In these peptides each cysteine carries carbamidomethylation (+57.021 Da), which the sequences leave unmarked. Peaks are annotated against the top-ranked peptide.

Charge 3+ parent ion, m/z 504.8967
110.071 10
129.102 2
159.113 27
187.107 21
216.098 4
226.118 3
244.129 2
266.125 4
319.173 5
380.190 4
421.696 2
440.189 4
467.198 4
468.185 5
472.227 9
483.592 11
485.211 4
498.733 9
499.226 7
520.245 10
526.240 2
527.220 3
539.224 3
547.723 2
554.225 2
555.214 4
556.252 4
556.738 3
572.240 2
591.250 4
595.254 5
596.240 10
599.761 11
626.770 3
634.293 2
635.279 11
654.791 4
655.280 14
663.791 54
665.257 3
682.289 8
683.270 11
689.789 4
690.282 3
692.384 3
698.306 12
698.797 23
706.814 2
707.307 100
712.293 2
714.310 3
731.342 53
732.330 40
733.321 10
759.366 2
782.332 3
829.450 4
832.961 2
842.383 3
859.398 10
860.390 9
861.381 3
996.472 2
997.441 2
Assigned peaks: 319.173 = y3 +SGR, 520.245 = y5 +SN, 634.293 = y6 +N, 731.342 = y7 +P, 860.390 = y8 +Q(deam), 997.441 = y9 +H, 499.226 = y9++, 556.252 = y10++ +N, 599.761 = y11++ +S, 635.279 = y12++ +A, 663.791 = y13++ +G, 707.307 = y14++ +S, 187.107 = b2 +VS, 244.129 = b3 +G, 782.332 = b8, 714.310 = y7-NH3, 842.383 = y8-H2O, 421.696 = y8-H2O++, 591.250 = y11-NH3++, 626.770 = y12-NH3++, 654.791 = y13-H2O++, 655.280 = y13-NH3++, 698.306 = y14-H2O++, 698.797 = y14-NH3++, 226.118 = b3-H2O, 861.381 = b9-H2O, 159.113 = a2, 216.098 = int SGA, 468.185 = int SNHQ(deam), 110.071 = immonium H
ID: VSGASNHQ(deam)PNSNSGR - 0.55 / VSGASN(deam)HQPNSNSGR - 0.45
Precursor neutral mass: 1511.668 Da

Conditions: Sample source (organism): Homo sapiens. The fragments were produced by HCD.